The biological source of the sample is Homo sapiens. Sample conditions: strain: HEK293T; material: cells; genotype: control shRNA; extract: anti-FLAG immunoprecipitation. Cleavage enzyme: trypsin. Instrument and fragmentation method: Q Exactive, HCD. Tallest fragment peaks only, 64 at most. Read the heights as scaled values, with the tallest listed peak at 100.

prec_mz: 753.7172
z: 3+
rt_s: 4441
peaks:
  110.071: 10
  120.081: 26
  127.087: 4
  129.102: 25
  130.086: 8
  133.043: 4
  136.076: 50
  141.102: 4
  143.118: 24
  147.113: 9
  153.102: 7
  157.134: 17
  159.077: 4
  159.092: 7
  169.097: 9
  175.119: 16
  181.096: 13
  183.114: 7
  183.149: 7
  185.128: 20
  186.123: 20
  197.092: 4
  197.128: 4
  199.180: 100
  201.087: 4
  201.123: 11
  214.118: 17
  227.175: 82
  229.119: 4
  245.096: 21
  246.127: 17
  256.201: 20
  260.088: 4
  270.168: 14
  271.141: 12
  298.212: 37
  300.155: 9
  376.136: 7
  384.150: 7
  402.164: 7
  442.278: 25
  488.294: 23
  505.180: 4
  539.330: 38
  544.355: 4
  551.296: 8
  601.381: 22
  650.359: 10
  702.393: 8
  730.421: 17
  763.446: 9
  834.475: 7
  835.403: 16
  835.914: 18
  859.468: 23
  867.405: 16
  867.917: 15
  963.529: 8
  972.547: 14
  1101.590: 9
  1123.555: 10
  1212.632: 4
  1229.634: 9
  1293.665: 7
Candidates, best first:
1. LLALDPM(ox)MEQEIEE(cam)IRQK: very weak
2. LLALDPMM(ox)EQEIEE(cam)IRQK: very weak
Precursor neutral mass: 2258.130 Da
Assigned peaks (first sequence): 129.10 [y1-18], 130.09 [y1-17], 147.11 [y1], 199.18 [a2], 227.18 [b2], 298.21 [b3], 300.16 [internal ALD], 376.14 [internal PM(ox)M], 505.18 [internal PM(ox)ME], 544.36 [y4], 551.30 [y8^2], 730.42 [y5], 859.47 [y6], 867.41 [y13^2], 972.55 [y7], 1101.59 [y8], 1212.63 [y9-17], 1229.63 [y9]